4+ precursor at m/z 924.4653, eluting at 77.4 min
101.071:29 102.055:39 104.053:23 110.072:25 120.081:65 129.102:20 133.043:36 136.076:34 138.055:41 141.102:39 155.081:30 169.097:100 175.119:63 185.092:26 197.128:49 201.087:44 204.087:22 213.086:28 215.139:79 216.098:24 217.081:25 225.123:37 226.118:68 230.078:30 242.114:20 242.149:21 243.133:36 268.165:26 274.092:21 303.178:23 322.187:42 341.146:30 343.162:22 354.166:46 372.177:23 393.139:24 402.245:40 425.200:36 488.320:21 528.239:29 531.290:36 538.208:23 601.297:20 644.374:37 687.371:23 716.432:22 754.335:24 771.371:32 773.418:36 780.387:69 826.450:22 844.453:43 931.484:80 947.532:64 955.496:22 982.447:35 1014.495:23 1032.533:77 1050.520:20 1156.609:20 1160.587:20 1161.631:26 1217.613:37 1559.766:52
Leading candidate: EIEAAGEALQSVHEVFSAPAVPSGTGQTSAELEVQR
Reliability: strong, 90%
Modified residues: none
Calculated mass: 3693.8122 Da
Mass error: +5.4 ppm
Precursor neutral mass: 3693.832 Da
Order taken from the database: E1-I2, A4-V21, P22-T25
Fragment annotation:
101.071 29 Q immonium
102.055 39 a1
104.053 23 none
110.072 25 H immonium
120.081 65 F immonium
129.102 20 none
133.043 36 none
136.076 34 none
138.055 41 none
141.102 39 internal AP-CO
155.081 30 none
169.097 100 internal AP
175.119 63 y1
185.092 26 internal PS
197.128 49 internal VP
201.087 44 internal EA
204.087 22 none
213.086 28 none
215.139 79 a2
216.098 24 internal QS
217.081 25 none
225.123 37 b2-H2O
226.118 68 none
230.078 30 none
242.114 20 internal PSG
242.149 21 internal LQ
243.133 36 b2
268.165 26 internal PAV
274.092 21 none
303.178 23 y2
322.187 42 none
341.146 30 none
343.162 22 internal PSGT
354.166 46 b3-H2O
372.177 23 b3
393.139 24 none
402.245 40 y3
425.200 36 b4-H2O
488.320 21 none
528.239 29 internal PSGTGQ
531.290 36 y4
538.208 23 none
601.297 20 none
644.374 37 y5
687.371 23 none
716.432 22 none
754.335 24 none
771.371 32 none
773.418 36 y6
780.387 69 y15²⁺
826.450 22 y7-H2O
844.453 43 y7
931.484 80 y8
947.532 64 none
955.496 22 none
982.447 35 none
1014.495 23 none
1032.533 77 y9
1050.520 20 none
1156.609 20 none
1160.587 20 y10
1161.631 26 none
1217.613 37 y11
1559.766 52 y15

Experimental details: Sample source (organism): Homo sapiens. Sample details: strain: normal human dermal fibroblasts (primary); material: cell culture supernatant (secreted proteins); treatment: untreated control; method: label-free DDA, Q Exactive. Precursors were fragmented using HCD.